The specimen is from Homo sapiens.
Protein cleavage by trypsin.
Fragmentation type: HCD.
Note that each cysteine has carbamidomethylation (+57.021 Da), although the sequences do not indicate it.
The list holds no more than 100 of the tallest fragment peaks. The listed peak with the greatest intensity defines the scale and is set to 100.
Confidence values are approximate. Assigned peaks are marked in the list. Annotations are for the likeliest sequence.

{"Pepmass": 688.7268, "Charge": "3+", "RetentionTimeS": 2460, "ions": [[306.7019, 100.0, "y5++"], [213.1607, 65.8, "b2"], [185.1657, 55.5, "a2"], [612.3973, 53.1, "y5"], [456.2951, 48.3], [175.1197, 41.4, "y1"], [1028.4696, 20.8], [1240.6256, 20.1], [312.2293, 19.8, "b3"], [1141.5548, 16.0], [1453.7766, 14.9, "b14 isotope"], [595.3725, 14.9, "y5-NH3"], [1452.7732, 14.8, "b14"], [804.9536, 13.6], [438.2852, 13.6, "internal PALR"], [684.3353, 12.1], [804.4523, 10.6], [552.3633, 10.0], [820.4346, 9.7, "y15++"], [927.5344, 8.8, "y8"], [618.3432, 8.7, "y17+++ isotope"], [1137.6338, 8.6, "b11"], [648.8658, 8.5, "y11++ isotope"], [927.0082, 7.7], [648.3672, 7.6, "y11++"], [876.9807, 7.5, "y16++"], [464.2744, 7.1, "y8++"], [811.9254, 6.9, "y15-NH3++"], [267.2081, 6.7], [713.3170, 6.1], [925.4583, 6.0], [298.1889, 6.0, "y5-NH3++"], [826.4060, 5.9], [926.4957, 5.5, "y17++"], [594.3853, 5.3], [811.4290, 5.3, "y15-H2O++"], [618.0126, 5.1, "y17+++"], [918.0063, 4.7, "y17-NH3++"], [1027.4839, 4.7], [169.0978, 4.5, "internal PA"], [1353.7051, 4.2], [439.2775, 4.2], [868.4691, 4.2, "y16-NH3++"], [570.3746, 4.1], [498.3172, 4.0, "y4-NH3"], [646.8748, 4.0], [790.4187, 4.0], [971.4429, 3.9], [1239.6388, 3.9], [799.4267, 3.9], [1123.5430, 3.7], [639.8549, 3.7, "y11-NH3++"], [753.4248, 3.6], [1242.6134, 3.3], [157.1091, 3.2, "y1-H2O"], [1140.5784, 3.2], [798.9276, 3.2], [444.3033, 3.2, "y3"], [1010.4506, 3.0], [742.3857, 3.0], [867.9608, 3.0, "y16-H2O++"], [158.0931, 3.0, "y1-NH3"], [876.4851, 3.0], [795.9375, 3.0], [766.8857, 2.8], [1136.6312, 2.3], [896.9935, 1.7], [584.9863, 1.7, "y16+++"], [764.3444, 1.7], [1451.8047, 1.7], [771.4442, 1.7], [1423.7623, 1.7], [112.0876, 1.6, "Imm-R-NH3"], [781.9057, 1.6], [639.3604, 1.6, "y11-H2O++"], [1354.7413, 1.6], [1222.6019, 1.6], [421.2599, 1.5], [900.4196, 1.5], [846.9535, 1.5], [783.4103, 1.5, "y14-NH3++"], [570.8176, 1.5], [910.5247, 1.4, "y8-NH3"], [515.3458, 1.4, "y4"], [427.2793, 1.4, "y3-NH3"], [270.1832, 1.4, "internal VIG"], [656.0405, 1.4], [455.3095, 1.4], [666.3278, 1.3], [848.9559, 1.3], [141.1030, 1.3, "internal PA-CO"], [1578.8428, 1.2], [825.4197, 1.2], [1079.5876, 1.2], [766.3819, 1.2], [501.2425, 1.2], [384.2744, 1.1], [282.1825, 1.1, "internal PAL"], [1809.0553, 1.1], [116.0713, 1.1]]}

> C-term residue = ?
Arginine, i.e. R.

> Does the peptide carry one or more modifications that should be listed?
Yes, the following: deamidation on N8.

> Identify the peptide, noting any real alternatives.
  VLVIGATN(+0.98)RPDSLDPALRR, very strong, 99%